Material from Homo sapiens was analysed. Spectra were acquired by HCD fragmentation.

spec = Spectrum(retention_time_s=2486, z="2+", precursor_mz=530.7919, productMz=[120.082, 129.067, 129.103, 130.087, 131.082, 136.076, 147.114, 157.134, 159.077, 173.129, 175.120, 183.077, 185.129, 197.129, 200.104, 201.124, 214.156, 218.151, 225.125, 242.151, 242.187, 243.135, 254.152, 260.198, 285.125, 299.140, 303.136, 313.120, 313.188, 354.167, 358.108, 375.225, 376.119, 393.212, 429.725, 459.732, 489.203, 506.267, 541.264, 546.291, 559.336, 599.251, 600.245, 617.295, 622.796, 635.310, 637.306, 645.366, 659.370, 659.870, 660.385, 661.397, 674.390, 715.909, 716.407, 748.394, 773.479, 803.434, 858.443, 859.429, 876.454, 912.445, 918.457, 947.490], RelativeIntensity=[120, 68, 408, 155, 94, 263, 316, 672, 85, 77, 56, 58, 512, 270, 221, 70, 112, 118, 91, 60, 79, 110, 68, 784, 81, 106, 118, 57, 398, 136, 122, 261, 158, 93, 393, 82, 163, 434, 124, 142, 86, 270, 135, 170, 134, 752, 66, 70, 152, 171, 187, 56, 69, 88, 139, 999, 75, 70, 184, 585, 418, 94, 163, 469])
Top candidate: LAQIEMDLK - confident, 99%
Elemental formula: C46H81N11O15S | Monoisotopic mass: 1059.5634 Da | Explained intensity: 68% | Precursor neutral mass: 1059.569 Da
Peak assignments:
147.114 y1
260.198 y2
375.225 y3
506.267 y4
635.310 y5
748.394 y6
876.454 y7
947.490 y8
185.129 b2
313.188 b3
129.103 y1-H2O
130.087 y1-NH3
242.187 y2-H2O
617.295 y5-H2O
858.443 y7-H2O
859.429 y7-NH3
429.725 y7-H2O 2+
157.134 a2
200.104 int. AQ
214.156 int. QI-CO
225.125 int. IE-H2O
242.151 int. QI
243.135 int. IE
358.108 int. EMD-H2O
376.119 int. EMD
489.203 int. IEMD